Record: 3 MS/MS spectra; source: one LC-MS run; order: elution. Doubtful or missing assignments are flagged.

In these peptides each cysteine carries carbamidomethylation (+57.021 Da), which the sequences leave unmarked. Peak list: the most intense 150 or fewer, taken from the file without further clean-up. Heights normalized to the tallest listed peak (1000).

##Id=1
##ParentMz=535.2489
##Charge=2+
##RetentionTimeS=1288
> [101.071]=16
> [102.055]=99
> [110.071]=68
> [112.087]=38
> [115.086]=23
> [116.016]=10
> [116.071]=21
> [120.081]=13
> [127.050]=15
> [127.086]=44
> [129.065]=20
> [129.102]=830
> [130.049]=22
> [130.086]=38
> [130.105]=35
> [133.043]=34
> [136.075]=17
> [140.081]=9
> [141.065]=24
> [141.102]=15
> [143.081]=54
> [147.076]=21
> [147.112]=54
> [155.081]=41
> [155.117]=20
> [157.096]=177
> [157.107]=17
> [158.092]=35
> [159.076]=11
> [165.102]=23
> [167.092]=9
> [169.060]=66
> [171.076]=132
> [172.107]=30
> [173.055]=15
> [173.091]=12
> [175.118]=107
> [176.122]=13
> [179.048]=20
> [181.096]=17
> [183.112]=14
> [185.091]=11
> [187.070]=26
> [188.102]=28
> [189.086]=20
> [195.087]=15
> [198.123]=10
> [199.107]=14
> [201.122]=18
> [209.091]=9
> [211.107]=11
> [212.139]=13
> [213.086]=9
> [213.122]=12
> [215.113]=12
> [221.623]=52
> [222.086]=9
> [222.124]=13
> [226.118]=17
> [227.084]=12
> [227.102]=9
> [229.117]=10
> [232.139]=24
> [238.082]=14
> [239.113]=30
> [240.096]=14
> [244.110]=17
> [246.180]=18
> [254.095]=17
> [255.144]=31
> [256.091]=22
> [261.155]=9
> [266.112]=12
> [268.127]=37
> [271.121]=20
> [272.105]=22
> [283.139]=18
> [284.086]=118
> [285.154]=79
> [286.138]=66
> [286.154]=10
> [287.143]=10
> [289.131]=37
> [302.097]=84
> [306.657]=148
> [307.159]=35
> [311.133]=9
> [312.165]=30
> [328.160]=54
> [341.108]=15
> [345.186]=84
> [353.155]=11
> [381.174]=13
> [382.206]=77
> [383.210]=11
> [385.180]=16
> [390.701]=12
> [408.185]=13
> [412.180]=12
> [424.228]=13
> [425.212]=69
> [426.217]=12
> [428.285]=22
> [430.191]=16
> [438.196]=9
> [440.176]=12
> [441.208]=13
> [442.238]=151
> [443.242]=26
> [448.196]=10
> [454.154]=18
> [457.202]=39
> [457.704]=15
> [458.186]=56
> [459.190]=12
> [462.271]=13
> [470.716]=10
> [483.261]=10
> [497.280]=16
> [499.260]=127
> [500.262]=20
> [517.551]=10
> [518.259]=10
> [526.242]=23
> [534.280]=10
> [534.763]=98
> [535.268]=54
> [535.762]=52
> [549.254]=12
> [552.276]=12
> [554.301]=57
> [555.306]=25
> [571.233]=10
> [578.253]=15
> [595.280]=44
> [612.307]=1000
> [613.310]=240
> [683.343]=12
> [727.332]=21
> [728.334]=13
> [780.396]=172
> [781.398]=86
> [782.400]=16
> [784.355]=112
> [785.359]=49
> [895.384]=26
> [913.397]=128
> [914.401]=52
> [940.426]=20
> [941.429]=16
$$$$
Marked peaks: [(175.118, "y1 +R"), (232.139, "y2 +G"), (345.186, "y3 +P(ox)"), (442.238, "y4 +P"), (499.260, "y5 +G"), (612.307, "y6 +P(ox)"), (306.657, "y6 2+"), (727.332, "y7 +D"), (784.355, "y8 +G"), (913.397, "y9 +E"), (457.202, "y9 2+"), (157.096, "b2 +GV"), (286.138, "b3 +E"), (458.186, "b5 +GD"), (571.233, "b6 +P(ox)"), (157.107, "y1-H2O"), (158.092, "y1-NH3"), (215.113, "y2-NH3"), (328.160, "y3-NH3"), (424.228, "y4-H2O"), (425.212, "y4-NH3"), (595.280, "y6-NH3"), (448.196, "y9-H2O 2+"), (268.127, "b3-H2O"), (440.176, "b5-H2O"), (129.102, "a2"), (430.191, "a5"), (526.242, "prec-H2O 2+"), (127.086, "int(GP-CO)"), (143.081, "int(P(ox)G-CO)"), (155.081, "int(GP)"), (159.076, "int(EG-CO)"), (169.060, "int(EG-H2O)"), (171.076, "int(P(ox)G)"), (173.055, "int(GD)"), (183.112, "int(PP(ox)-CO)"), (187.070, "int(EG)"), (201.122, "int(VE-CO)"), (211.107, "int(PP(ox))"), (229.117, "int(VE)"), (284.086, "int(EGD-H2O)"), (302.097, "int(EGD)"), (381.174, "int(P(ox)GPP(ox))"), (438.196, "int(P(ox)GPP(ox)G)"), (102.055, "E immonium"), (112.087, "R-NH3 immonium"), (130.105, "a2 13C"), (176.122, "y1 13C"), (287.143, "b3 13C"), (307.159, "y6 2+ 13C"), (426.217, "y4-NH3 13C"), (443.242, "y4 13C"), (457.704, "y9 2+ 13C"), (459.190, "b5 13C"), (500.262, "y5 13C"), (613.310, "y6 13C"), (728.334, "y7 13C"), (785.359, "y8 13C"), (914.401, "y9 13C")]
Interpretation: GVEGDP(ox)GPP(ox)GR (prob. 0.75)

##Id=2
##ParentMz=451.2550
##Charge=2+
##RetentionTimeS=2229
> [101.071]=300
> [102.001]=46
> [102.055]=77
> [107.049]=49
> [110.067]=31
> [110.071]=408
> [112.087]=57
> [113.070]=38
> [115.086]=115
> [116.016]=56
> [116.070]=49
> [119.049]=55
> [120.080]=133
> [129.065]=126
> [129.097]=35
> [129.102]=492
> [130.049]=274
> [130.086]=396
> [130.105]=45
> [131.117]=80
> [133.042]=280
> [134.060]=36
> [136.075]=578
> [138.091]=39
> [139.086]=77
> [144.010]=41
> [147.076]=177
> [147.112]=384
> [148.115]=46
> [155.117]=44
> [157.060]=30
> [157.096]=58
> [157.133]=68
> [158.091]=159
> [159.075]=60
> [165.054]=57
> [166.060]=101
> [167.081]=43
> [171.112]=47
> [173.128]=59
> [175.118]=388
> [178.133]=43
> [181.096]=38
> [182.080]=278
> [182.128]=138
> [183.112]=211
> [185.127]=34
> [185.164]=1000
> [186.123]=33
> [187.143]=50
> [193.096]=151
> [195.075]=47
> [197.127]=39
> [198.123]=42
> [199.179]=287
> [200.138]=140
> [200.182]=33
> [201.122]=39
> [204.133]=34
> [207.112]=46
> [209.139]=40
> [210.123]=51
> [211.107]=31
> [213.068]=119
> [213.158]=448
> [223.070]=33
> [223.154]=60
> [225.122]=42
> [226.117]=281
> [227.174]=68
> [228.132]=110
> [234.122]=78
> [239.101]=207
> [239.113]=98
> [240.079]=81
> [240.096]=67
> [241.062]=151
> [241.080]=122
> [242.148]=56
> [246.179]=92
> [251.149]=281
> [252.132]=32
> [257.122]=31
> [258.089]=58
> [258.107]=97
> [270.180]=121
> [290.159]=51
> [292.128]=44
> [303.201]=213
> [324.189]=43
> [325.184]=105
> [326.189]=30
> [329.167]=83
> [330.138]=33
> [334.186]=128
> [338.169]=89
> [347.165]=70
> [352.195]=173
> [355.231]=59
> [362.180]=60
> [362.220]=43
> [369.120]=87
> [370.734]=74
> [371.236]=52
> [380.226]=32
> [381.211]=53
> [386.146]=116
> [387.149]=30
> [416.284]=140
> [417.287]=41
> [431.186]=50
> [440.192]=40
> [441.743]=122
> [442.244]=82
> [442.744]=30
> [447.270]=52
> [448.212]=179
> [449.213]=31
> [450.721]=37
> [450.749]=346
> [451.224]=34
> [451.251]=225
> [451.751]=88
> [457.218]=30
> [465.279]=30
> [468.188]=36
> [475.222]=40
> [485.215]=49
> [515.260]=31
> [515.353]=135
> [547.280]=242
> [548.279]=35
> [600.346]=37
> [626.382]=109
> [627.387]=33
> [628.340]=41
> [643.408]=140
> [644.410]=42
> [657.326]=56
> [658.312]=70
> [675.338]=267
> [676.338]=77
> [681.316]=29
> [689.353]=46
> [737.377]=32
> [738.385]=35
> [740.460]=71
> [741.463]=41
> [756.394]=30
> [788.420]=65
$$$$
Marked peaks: [(147.112, "y1 +K"), (246.179, "y2 +V"), (303.201, "y3 +G"), (416.284, "y4 +I"), (515.353, "y5 +V"), (643.408, "y6 +Q"), (740.460, "y7 +P"), (370.734, "y7 2+"), (258.089, "b2 +CP"), (386.146, "b3 +Q"), (485.215, "b4 +V"), (129.102, "y1-H2O"), (130.086, "y1-NH3"), (626.382, "y6-NH3"), (362.220, "y7-NH3 2+"), (240.079, "b2-H2O"), (369.120, "b3-NH3"), (468.188, "b4-NH3"), (133.042, "a1"), (457.218, "a4"), (441.743, "prec-H2O 2+"), (450.749, "prec 2+"), (101.071, "Q immonium"), (130.105, "y1-H2O 13C"), (148.115, "y1 13C"), (371.236, "y7 2+ 13C"), (387.149, "b3 13C"), (417.287, "y4 13C"), (442.244, "prec-H2O 2+ 13C"), (442.744, "prec-H2O 2+ 13C2"), (451.251, "prec 2+ 13C"), (451.751, "prec 2+ 13C2"), (627.387, "y6-NH3 13C"), (644.410, "y6 13C"), (741.463, "y7 13C")]
Interpretation: CPQVIGVK as its M+1 isotope (prob. 0.99)
Calculated monoisotopic mass: 899.4899 Da; Protein match: Aconitate hydratase, mitochondrial (bma-aco-2.5, A0A0J9Y9D6); Organism: Brugia malayi

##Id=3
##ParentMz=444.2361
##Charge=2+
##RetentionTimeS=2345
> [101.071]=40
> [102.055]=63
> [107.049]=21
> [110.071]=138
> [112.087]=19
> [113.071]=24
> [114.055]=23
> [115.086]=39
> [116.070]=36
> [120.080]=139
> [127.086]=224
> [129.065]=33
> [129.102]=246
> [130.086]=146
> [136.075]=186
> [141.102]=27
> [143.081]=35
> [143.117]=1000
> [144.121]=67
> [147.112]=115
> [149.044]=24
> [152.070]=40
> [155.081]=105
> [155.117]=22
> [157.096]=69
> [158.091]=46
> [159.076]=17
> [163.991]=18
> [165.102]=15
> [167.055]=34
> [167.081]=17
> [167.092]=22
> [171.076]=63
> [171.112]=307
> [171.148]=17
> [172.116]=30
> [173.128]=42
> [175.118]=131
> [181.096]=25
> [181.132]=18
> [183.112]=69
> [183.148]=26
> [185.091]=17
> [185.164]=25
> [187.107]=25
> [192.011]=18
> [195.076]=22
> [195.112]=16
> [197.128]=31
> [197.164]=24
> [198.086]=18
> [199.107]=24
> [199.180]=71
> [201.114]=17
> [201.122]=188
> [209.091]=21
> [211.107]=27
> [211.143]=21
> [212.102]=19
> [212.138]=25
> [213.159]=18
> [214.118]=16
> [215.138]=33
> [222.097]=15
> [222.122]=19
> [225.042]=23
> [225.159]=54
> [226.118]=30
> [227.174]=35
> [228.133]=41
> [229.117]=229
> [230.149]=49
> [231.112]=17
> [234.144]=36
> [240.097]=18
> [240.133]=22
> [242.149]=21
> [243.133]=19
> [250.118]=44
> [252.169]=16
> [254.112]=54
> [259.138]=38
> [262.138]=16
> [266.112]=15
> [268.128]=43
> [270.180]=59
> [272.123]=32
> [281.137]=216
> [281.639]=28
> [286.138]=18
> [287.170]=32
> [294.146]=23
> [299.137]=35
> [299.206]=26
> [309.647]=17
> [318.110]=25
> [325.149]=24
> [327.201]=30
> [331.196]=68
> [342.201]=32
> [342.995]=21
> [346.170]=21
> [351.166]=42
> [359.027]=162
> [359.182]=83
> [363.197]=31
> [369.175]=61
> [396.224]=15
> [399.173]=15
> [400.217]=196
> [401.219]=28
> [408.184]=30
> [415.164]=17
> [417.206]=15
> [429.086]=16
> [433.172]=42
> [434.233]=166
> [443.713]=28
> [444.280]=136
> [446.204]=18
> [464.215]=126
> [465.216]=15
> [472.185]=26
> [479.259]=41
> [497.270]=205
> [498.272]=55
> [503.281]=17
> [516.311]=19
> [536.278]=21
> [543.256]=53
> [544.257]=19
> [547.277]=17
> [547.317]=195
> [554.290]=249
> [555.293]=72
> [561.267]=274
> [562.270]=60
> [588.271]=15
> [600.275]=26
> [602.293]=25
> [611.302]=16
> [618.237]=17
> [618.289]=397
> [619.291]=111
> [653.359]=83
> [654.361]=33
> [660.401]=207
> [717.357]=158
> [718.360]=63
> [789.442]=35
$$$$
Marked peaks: [(147.112, "y1 +K"), (294.146, "y2 +M(ox)"), (351.166, "y3 +G"), (464.215, "y4 +P(ox)"), (561.267, "y5 +P"), (281.137, "y5 2+"), (618.289, "y6 +G"), (309.647, "y6 2+"), (717.357, "y7 +V"), (359.182, "y7 2+"), (171.112, "b2 +GI"), (270.180, "b3 +V"), (327.201, "b4 +G"), (129.102, "y1-H2O"), (130.086, "y1-NH3"), (230.149, "y2-CH4SO"), (287.170, "y3-CH4SO"), (400.217, "y4-CH4SO"), (446.204, "y4-H2O"), (497.270, "y5-CH4SO"), (554.290, "y6-CH4SO"), (653.359, "y7-CH4SO"), (252.169, "b3-H2O"), (143.117, "a2"), (299.206, "a4"), (268.128, "int(GPP(ox))"), (318.110, "int(P(ox)GM(ox))"), (325.149, "int(GPP(ox)G)"), (415.164, "int(PP(ox)GM(ox))"), (144.121, "a2 13C"), (172.116, "b2 13C"), (281.639, "y5 2+ 13C"), (401.219, "y4-CH4SO 13C"), (465.216, "y4 13C"), (498.272, "y5-CH4SO 13C"), (555.293, "y6-CH4SO 13C"), (562.270, "y5 13C"), (619.291, "y6 13C"), (654.361, "y7-CH4SO 13C"), (718.360, "y7 13C")]
Interpretation: GIVGPP(ox)GM(ox)K (prob. 0.75)

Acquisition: Sample species: Brugia malayi. The study maps N-linked glycosylation sites across the proteome of the filarial parasite Brugia malayi at three host stages: adult female worms, adult male worms and microfilariae. Tryptic peptides were deglycosylated with PNGase F in 18O water, either without enrichment (total) or after Fbs1-GYR enrichment of N-glycopeptides. Each stage sample was a pooled lysate analysed in technical triplicate. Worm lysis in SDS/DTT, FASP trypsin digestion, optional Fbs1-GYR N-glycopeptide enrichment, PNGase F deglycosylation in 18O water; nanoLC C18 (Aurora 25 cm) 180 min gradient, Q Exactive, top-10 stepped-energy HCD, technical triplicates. The proteins had been digested by trypsin. Fragmentation was carried out by HCD, with Q Exactive as the instrument.